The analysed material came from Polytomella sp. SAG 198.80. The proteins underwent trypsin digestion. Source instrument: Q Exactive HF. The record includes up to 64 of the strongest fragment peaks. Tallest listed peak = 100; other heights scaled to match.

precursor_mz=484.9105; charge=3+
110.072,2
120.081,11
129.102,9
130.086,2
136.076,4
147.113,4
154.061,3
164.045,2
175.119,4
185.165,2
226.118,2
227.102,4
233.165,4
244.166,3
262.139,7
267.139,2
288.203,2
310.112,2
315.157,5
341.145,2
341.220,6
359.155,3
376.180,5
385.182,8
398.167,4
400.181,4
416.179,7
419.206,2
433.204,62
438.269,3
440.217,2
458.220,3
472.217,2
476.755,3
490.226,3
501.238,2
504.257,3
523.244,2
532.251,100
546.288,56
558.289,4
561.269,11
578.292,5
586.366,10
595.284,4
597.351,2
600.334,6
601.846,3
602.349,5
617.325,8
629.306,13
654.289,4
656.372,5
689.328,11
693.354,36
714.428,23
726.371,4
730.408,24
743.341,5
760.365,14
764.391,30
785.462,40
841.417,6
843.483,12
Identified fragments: 147.11 y1 +K; 262.14 y2 +D; 376.18 y3 +N; 433.20 y4 +G; 546.29 y5 +I; 693.35 y6 +F; 764.39 y7 +A; 561.27 b5; 689.33 b6 +Q; 760.37 b7 +A; 129.10 y1-H2O; 130.09 y1-NH3; 359.16 y3-NH3; 416.18 y4-NH3; 472.22 b4-H2O; 743.34 b7-NH3; 400.18 int. IGND; 120.08 immonium F
Candidate peptides:
* MKETAQAFIGNDK (confidence 99%)
Modified residues: none
Theoretical neutral mass: 1451.7079 Da
Matched intensity: 43%
Observed mass: 1451.710 Da